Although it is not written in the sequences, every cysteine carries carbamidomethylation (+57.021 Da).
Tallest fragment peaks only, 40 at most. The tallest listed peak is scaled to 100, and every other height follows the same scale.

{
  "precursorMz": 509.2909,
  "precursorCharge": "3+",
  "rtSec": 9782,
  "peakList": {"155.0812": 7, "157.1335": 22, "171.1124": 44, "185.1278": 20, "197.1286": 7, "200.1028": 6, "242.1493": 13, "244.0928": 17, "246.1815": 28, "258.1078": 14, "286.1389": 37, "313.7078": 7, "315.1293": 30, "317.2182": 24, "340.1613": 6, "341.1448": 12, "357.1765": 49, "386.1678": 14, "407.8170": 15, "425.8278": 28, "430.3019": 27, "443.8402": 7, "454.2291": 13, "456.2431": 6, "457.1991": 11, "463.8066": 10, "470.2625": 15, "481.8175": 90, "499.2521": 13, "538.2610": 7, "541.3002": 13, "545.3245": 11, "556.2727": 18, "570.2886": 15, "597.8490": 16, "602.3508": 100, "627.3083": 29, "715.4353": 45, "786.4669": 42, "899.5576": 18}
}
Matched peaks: 157.1335 int(LA-CO), 171.1124 b2, 185.1278 int(LA), 200.1028 int(AGA), 242.1493 b3, 244.0928 int(GAD), 246.1815 y2, 258.1078 int(ADA), 286.1389 int(LGD), 315.1293 int(AGAD), 317.2182 y3, 357.1765 int(ALGD), 430.3019 y4, 538.2610 b7-H2O, 545.3245 y5, 556.2727 b7, 602.3508 y6, 627.3083 b8, 715.4353 y7, 786.4669 y8, 899.5576 y9
Putative IDs:
* GLAGADAALALGDLAVK [99%]
Calculated monoisotopic mass: 1524.8512 Da; Error: -0.2 ppm; Explained intensity: 66%; Bonds covered: 11 of 16; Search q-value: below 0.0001; Protein match: Cytosol aminopeptidase (pepA, O68822); Measured neutral mass: 1524.851 Da; Stretches of unproven order: G1-L2, G4-A7, V16-K17

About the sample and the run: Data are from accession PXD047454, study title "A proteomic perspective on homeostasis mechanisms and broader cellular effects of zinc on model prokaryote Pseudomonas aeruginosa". Source organism: Pseudomonas aeruginosa PAO1. Sample details: material: cells; medium: M9 minimal medium; time: 16 h (mid-log phase). Proteins were cut into peptides with trypsin. Instrument used: Q Exactive.